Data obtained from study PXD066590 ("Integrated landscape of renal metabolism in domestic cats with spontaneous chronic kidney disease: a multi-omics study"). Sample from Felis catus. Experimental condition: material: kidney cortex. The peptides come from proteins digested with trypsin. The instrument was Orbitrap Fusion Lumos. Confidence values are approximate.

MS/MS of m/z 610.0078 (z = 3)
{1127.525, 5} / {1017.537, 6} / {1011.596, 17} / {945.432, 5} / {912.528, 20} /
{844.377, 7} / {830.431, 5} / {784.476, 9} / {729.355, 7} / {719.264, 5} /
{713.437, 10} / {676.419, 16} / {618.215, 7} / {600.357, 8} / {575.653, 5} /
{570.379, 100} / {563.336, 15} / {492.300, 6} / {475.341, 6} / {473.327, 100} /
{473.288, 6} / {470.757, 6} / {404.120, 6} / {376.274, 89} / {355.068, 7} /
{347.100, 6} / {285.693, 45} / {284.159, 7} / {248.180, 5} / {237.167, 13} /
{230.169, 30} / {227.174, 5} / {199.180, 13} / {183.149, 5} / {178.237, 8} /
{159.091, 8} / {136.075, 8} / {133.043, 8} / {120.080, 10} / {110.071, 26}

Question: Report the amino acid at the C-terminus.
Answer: That is lysine (K).

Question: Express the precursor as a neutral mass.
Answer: From (m/z − 1.00728) × 3 we get 1827.002 Da.

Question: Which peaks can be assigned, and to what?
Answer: {"imm C(cam)": 133.043, "a(2)": 199.180, "b(2)": 227.174, "cleaved tag": 230.169, "y(2)++": 237.167, "y(3)++": 285.693, "internal-C[+57.0215]GE": 347.100, "y(1)": 376.274, "internal-C[+57.0215]GEG": 404.120, "y(2)": 473.327, "y(3)": 570.379, "b(7)": 729.355, "b(8)": 844.377, "b(9)": 945.432, "b(11)-H2O": 1127.525}

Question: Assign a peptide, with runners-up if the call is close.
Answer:
1) ILC[+57.0215]GEGVDTLSLPPK[+229.1629], 0.99

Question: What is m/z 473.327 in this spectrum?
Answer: The ion observed at m/z 473.327 is y(2). It represents the last 2 residues (PK), charge 1+.

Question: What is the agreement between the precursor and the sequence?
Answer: The theoretical value, m/z 610.0078, yields a relative error of +0.1 ppm.

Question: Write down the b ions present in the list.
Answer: b2, b7, b8 and b9.

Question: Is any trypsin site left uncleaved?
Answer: None were missed.